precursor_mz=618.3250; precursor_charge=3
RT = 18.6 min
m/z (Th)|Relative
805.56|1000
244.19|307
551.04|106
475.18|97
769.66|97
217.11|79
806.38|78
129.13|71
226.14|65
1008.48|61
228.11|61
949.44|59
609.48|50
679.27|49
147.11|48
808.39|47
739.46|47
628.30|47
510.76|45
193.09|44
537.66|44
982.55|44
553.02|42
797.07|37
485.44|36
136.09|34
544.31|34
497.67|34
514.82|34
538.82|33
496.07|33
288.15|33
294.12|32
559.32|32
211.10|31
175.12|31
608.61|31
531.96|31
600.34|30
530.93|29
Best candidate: LRTNPALTDQNNRDPK, probability 99%
Precursor error: -1.1 ppm; Intensity explained: 50%; Protein match: DUF2147 domain-containing protein (HKX05_01780, A0A7Y7UP46); Position in protein: 54-69; Precursor neutral mass: 1851.953 Da; Order not shown by the fragments: L1-L7, T8-D9, Q10-D14
Labelled peaks: y1-H2O (129.13), y1 (147.11), y2-H2O (226.14), y2 (244.19), y9 2+ (544.31), b14 2+ (805.56), b9 (982.55)

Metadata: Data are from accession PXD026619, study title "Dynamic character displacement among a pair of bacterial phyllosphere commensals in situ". Species in the dataset: Rhizobium sp. Leaf68 and Sphingomonas sp. Leaf257. Proteins were subjected to digestion with trypsin. Precursors were fragmented using HCD; instrument: Orbitrap Fusion. Fragments were measured at unit resolution, so match them within 0.5 m/z.